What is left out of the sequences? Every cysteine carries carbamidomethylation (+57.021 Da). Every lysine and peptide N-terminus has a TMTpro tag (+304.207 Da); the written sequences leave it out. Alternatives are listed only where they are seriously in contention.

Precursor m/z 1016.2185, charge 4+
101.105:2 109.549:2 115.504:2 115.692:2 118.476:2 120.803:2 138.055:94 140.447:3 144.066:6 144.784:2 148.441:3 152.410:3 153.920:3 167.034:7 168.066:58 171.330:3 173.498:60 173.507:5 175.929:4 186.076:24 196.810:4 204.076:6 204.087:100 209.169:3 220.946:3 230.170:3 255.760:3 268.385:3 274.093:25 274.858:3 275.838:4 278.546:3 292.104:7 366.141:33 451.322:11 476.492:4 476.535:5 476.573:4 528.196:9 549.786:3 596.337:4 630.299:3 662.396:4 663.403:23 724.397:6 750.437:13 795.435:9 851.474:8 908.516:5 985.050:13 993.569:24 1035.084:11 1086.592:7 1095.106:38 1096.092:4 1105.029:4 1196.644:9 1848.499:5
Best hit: GAYQALN[Glycan:HexNAc4Hex6NeuAc1]LTSPDK
Confidence: 0.90
Theoretical neutral mass: 4060.8377 Da
Error: +1.8 ppm
Matched intensity: 71%
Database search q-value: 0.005
Stretches of unproven order: G1-Y3, N7-L8, P11-D12
Interpreted peaks:
mz,ion
204.087,ox HexNAc
138.055,ox HexNAc fragment
168.066,ox HexNAc-2H2O
1095.106,Y1(2+)
366.141,ox HexHexNAc
274.093,ox NeuAc-H2O
186.076,ox HexNAc-H2O
993.569,Y0(2+)
663.403,y3
750.437,y4
451.322,y1
1196.644,Y2(2+)
528.196,ox Hex2HexNAc
795.435,b5
851.474,y5
292.104,ox NeuAc
724.397,b4
144.066,ox HexNAc fragment
908.516,b6
596.337,b3

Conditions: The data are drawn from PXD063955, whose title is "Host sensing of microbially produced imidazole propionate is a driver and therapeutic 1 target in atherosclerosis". Sample from Mus musculus. For digestion, trypsin was used. The measurements used Orbitrap Fusion as the mass spectrometer and HCD for fragmentation.